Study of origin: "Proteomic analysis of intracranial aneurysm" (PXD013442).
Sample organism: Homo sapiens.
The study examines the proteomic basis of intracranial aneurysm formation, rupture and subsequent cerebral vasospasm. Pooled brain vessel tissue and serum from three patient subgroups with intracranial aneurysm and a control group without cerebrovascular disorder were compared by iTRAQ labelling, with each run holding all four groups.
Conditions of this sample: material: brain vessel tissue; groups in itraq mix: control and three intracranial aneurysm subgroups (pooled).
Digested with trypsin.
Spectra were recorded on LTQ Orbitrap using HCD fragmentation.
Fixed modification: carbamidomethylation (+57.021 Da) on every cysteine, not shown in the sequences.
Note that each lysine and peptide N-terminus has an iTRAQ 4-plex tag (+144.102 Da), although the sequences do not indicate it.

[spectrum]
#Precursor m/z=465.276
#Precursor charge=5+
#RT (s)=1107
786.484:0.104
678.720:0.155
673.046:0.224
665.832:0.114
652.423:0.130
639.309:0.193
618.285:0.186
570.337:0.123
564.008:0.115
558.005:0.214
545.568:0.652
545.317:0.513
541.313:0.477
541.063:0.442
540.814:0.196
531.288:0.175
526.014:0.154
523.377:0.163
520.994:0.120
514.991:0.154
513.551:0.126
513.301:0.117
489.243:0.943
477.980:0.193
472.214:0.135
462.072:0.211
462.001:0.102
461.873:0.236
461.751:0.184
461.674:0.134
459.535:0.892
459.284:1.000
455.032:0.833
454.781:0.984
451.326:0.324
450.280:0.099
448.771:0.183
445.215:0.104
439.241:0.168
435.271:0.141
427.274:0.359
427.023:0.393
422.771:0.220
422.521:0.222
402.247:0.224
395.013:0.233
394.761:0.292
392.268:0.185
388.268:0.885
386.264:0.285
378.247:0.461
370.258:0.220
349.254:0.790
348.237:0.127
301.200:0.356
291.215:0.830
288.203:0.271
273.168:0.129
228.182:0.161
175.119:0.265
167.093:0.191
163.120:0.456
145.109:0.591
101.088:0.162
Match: QTDEEKEELKKPK
Match probability: 99%
Also possible: n/a
PTMs: only the fixed ones
Monoisotopic mass: 2321.3411 Da
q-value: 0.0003
Measured neutral mass: 2321.344 Da
Annotation: whole tag 145.109 | b1 273.168 | y1 291.215 | y5³⁺ 349.254 | y2-H2O 370.258 | y2 388.268 | y6³⁺ 392.268 | precursor-H2O⁵⁺ 461.674 | precursor-NH3⁵⁺ 461.873 | precursor-NH3⁵⁺ isotope 462.072 | b3-NH3 472.214 | b3 489.243 | y5²⁺ 523.377 | y8³⁺ 526.014 | int. EEK 531.288 | b4 618.285 | b8²⁺ 639.309 | y7²⁺ 652.423